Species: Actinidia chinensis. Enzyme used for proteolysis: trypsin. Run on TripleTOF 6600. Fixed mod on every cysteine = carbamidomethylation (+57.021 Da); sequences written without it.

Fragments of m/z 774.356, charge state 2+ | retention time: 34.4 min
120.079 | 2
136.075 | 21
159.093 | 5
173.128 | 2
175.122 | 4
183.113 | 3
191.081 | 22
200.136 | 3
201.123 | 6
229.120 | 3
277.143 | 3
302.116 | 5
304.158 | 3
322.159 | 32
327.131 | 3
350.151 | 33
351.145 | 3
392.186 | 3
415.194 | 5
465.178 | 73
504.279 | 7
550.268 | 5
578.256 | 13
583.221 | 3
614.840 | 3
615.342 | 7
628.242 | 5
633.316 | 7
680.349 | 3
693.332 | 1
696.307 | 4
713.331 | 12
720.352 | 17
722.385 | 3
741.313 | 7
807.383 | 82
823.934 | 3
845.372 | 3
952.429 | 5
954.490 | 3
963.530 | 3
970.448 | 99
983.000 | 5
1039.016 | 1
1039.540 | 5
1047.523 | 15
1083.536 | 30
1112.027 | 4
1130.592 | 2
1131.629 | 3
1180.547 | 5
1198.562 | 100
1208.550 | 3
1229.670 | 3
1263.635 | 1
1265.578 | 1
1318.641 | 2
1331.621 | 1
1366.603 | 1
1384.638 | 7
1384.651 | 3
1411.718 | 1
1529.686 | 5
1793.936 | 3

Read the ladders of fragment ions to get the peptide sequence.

The 2+ precursor at m/z 774.356 corresponds to a neutral mass of 1546.697 Da.

y ladder, read from the C-terminal end, beginning with water plus a proton (19.018):
y1 175.122: +156.104 = R
y2 304.158: +129.036 = E
y4 504.279: +200.121 = possibly L/I + S, or T + V (order not shown)
y5 633.316: +129.037 = E
y6 720.352: +87.036 = S
y7 807.383: +87.031 = S
y8 970.448: +163.065 = Y
y9 1083.536: +113.088 = L/I
y10 1198.562: +115.026 = D
y11 1384.638: +186.076 = W
Subtracting the last y ion from MH+: 163.07 = Y

From the N-terminus, the b series, with one proton (1.007) as its origin:
b2 350.151: +349.144 = possibly W + Y (order not shown)
b3 465.178: +115.027 = D
b4 578.256: +113.078 = L/I
b5 741.313: +163.057 = Y

Combined: YWDLYSSE<200.121>ER. These steps give only the mass of each gap. Each L may be isoleucine.

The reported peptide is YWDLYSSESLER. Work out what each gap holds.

SL weighs 200.116, for the gap of 200.121.
Whole peptide: calculated 1546.694 Da, measured 1546.697.

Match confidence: almost certain, 99%
Matched peaks: y1 +R (175.122), y2 +E (304.158), y4 +SL (504.279), y5 +E (633.316), y6 +S (720.352), y7 +S (807.383), y8 +Y (970.448), y9 +L (1083.536), y10 +D (1198.562), y11 +W (1384.638), b2 +YW (350.151), b3 +D (465.178), b4 +L (578.256), b5 +Y (741.313), y8-H2O (952.429), y10-H2O (1180.547), y11-H2O (1366.603), a2 (322.159), a4 (550.268), a5 (713.331), internal SL-CO (173.128), internal SL-H2O (183.113), internal SL (201.123), internal DL (229.120), internal WD (302.116), immonium Y (136.075), immonium W (159.093)